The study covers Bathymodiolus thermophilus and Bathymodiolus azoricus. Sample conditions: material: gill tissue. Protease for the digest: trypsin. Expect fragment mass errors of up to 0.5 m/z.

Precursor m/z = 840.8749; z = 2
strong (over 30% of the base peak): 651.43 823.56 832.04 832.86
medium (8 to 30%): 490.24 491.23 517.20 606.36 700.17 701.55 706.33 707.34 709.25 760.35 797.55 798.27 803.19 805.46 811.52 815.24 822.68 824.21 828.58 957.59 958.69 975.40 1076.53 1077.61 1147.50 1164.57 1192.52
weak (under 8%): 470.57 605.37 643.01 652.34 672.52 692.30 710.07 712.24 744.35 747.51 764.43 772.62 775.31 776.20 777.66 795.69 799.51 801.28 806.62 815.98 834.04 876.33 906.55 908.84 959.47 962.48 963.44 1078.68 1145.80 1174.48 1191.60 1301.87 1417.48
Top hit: YTDHSNGTVTDNQTK, 99%
Precursor error: -2.1 ppm | Intensity explained: 43%
Peaks accounted for:
| m/z | ion |
|---|---|
| 832.04 | precursor-H2O(2+) |
| 651.43 | y12(2+) |
| 1164.57 | y11 |
| 706.33 | y6 |
| 700.17 | b6-H2O |
| 490.24 | y4 |
| 805.46 | y7 |
| 1077.61 | y10 |
| 975.40 | b9 |
| 707.34 | y6 13C |
| 517.20 | b4 |
| 1147.50 | y11-NH3 |
| 1076.53 | b10 |
| 1174.48 | b11-NH3 |
| 1191.60 | b11 |
| 876.33 | b8 |
| 906.55 | y8 |
| 605.37 | y5 |
| 1078.68 | y10 13C |
| 806.62 | y7 13C |
| 775.31 | b7 |